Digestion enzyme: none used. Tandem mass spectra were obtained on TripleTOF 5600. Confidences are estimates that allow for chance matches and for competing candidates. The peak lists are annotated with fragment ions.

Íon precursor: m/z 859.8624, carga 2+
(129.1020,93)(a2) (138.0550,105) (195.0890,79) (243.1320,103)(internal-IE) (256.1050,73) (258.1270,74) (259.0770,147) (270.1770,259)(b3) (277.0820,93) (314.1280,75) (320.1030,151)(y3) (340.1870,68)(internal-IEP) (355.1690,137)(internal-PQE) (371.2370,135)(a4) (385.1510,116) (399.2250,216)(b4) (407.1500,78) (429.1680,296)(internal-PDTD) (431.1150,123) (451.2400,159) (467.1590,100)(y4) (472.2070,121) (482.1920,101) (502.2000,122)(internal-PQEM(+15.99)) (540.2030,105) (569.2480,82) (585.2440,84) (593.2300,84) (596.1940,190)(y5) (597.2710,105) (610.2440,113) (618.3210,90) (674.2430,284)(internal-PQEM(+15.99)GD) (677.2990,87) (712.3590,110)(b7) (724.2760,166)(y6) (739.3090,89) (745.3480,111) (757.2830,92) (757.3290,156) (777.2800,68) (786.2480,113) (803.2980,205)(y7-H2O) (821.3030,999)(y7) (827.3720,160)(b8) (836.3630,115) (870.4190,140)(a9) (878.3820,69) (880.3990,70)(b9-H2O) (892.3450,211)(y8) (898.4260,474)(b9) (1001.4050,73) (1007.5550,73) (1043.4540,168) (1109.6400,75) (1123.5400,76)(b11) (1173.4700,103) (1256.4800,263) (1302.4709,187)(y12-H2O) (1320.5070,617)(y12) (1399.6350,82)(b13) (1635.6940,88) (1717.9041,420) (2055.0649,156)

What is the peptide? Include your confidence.
GVIEPDTDAPQEM(+15.99)GDE (very high, 99%)

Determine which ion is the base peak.
m/z 821.3030 is labelled y7, which refers to the last 7 residues (PQEMGDE), charge 1+.

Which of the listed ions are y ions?
y3, y4, y5, y6, y7, y8 and y12.

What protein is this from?
Putative protein FAM10A4 (ST13P4, Q8IZP2), residues 83 to 98 (other genes whose proteins hold it: 2).